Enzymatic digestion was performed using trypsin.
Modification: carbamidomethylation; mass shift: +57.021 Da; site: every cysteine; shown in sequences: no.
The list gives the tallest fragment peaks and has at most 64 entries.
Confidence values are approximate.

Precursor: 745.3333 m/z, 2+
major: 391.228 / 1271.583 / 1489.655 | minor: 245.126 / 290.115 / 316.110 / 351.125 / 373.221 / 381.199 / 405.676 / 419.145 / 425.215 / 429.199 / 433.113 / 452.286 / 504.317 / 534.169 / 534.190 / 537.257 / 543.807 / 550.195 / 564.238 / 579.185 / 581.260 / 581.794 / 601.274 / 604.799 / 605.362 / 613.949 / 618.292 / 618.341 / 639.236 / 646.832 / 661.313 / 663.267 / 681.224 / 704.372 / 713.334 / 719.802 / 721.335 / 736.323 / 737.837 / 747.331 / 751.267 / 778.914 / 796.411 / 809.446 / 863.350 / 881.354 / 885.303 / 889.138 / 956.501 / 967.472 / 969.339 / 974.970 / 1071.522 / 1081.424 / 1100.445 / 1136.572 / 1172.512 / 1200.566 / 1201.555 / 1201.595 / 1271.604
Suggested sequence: AMSEDM(+15.99)GFTIPFK
Reliability: 99%
Modified residues: oxidation on M6
Chemical formula: C66H100N14O21S2
Monoisotopic mass: 1488.6629 Da
Mass error: -7.3 ppm
Share of listed intensity explained: 45%
Bond coverage: 7 of 12
Neutral mass: 1488.652 Da
Order taken from the database: A1-S3, G7-F8, P11-K13
Identified fragments:
| m/z | ion |
|---|---|
| 245.126 | internal PF |
| 290.115 | b_3 |
| 373.221 | y_3-H2O |
| 391.228 | y_3 |
| 504.317 | y_4 |
| 534.190 | b_5 |
| 605.362 | y_5 |
| 681.224 | b_6 |
| 713.334 | parent-CH4SO(2+) |
| 736.323 | parent-H2O(2+) |
| 809.446 | y_7 |
| 885.303 | b_8 |
| 956.501 | y_8 |
| 1071.522 | y_9 |
| 1081.424 | b_10-H2O |
| 1200.566 | y_10 |